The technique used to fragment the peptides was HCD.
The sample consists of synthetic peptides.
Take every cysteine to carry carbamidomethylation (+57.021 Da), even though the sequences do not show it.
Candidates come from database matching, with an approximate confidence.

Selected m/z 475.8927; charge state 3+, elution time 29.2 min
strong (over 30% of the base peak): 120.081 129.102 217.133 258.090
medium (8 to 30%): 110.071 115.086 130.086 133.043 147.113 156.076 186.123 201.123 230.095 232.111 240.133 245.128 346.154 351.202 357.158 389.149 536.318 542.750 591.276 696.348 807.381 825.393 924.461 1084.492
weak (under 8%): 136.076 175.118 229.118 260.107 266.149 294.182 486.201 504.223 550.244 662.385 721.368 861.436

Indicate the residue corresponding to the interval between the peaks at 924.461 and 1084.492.
The observed gap, 160.031, agrees with the residue mass of cysteine (C) with carbamidomethylation, 160.031.

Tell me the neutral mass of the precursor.
The neutral mass is 1424.656 Da, from (m/z − 1.00728) × 3.

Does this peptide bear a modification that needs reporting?
No, none.

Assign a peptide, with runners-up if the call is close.
PFPCVECGKGFK
ID confidence: 99%

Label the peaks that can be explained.
120.081 (imm. F), 129.102 (y1-H2O), 130.086 (y1-NH3), 133.043 (imm. C(cam)), 147.113 (y1), 186.123 (int GK), 201.123 (int VE-CO), 217.133 (a2), 229.118 (int VE), 230.095 (int PC-CO), 232.111 (int CV-CO), 245.128 (b2), 258.090 (int PC), 260.107 (int CV), 294.182 (y2), 346.154 (int CGK), 351.202 (y3), 357.158 (int PCV), 389.149 (int CVE), 486.201 (int PCVE), 536.318 (y5), 542.750 (y9++), 591.276 (y10++), 696.348 (y6), 807.381 (y7-H2O), 825.393 (y7), 924.461 (y8), 1084.492 (y9)

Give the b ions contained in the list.
b2.

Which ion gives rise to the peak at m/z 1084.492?
Ion: y9. m/z: 1084.492. Corresponds to the last 9 residues (CVECGKGFK), charge 1+.